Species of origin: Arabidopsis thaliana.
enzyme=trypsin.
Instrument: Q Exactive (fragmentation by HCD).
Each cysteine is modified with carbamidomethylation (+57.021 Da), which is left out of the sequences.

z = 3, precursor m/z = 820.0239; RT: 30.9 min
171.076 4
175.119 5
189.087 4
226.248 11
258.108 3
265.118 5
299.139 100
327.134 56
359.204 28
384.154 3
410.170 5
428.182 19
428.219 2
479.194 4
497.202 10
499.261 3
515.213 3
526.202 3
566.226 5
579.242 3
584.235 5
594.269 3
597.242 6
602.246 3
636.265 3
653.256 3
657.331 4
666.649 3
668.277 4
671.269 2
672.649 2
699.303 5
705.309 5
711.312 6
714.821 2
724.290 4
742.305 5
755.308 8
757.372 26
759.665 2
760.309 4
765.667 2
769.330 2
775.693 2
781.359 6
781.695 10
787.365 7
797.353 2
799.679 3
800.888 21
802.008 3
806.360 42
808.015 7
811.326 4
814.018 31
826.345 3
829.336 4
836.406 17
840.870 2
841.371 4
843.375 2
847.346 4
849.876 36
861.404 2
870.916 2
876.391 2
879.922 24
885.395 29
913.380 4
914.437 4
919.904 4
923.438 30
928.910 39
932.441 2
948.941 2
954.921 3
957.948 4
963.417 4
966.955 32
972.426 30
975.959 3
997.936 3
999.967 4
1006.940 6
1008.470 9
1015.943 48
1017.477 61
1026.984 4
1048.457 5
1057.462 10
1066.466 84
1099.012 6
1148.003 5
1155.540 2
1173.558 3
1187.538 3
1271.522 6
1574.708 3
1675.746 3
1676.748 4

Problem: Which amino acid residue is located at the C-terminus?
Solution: Arginine, R.

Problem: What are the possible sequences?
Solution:
1. YYTSSSASPSRPSSSSASAAS[+79.9663]PSR [secure]

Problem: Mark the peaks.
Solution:
| m/z | ion |
|---|---|
| 175.119 | y1 |
| 359.204 | y3 |
| 526.202 | y4 |
| 597.242 | y5 |
| 668.277 | y6 |
| 755.308 | y7 |
| 826.345 | y8 |
| 913.380 | y9 |
| 1271.522 | y13 |
| 636.265 | y13++ |
| 806.360 | y16++ |
| 849.876 | y17++ |
| 885.395 | y18++ |
| 928.910 | y19++ |
| 972.426 | y20++ |
| 1015.943 | y21++ |
| 1066.466 | y22++ |
| 711.312 | y22+++ |
| 1148.003 | y23++ |
| 765.667 | y23+++ |
| 327.134 | b2 |
| 428.182 | b3 |
| 515.213 | b4 |
| 602.246 | b5 |
| 760.309 | b7 |
| 847.346 | b8 |
| 1187.538 | b11 |
| 594.269 | b11++ |
| 499.261 | y5-H3PO4 |
| 657.331 | y7-H3PO4 |
| 1173.558 | y13-H3PO4 |
| 705.309 | y14-H2O++ |
| 757.372 | y16-H3PO4++ |
| 797.353 | y16-H2O++ |
| 800.888 | y17-H3PO4++ |
| 840.870 | y17-H2O++ |
| 836.406 | y18-H3PO4++ |
| 876.391 | y18-H2O++ |
| 879.922 | y19-H3PO4++ |
| 919.904 | y19-H2O++ |
| 923.438 | y20-H3PO4++ |
| 963.417 | y20-H2O++ |
| 966.955 | y21-H3PO4++ |
| 1006.940 | y21-H2O++ |
| 1017.477 | y22-H3PO4++ |
| 1057.462 | y22-H2O++ |
| 1099.012 | y23-H3PO4++ |
| 410.170 | b3-H2O |
| 497.202 | b4-H2O |
| 584.235 | b5-H2O |
| 671.269 | b6-H2O |
| 742.305 | b7-H2O |
| 829.336 | b8-H2O |
| 843.375 | b17-H2O++ |
| 299.139 | a2 |
| 787.365 | prec-H3PO4+++ |
| 814.018 | prec-H2O+++ |
| 171.076 | TS-H2O internal |
| 189.087 | TS internal |
| 265.118 | YT internal |
| 841.371 | y17-H2O++ 13C |